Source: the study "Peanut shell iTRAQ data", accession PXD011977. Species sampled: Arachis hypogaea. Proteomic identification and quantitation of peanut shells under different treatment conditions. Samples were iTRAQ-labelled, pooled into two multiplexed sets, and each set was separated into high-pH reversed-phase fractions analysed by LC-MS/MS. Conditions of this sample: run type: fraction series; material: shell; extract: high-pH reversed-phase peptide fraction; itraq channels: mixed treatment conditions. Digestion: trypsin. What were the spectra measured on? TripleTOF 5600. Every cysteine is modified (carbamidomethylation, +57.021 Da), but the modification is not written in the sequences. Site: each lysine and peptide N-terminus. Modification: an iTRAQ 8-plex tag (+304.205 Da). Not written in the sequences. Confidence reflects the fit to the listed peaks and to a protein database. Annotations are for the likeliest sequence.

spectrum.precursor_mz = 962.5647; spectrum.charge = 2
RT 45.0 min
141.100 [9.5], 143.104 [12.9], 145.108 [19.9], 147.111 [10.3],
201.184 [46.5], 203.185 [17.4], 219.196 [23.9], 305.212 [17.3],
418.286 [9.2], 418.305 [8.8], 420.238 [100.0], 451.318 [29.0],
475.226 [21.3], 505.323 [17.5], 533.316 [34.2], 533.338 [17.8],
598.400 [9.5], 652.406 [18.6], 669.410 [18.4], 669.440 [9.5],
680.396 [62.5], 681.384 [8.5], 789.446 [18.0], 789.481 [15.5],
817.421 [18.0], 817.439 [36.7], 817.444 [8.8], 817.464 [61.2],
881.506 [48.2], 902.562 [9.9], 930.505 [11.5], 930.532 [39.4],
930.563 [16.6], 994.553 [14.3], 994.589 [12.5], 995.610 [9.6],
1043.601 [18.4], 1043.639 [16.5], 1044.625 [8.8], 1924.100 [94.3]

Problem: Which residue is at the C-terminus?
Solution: It is lysine (K).

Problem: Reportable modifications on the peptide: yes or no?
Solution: No, none to report.

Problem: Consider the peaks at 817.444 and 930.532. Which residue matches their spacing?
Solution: The residue matching the gap of 113.088 is leucine or isoleucine (L/I), residue mass 113.084.

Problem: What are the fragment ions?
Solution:
451.318: y1 +K
881.506: y5
994.589: y6 +L
420.238: b1 +D
533.316: b2 +L
680.396: b3 +F
817.444: b4 +H
930.532: b5 +L
1043.601: b6 +L
505.323: a2
652.406: a3
1924.100: parent
305.212: cleaved tag

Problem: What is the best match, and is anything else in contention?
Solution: DLFHLLPDAFK (99%)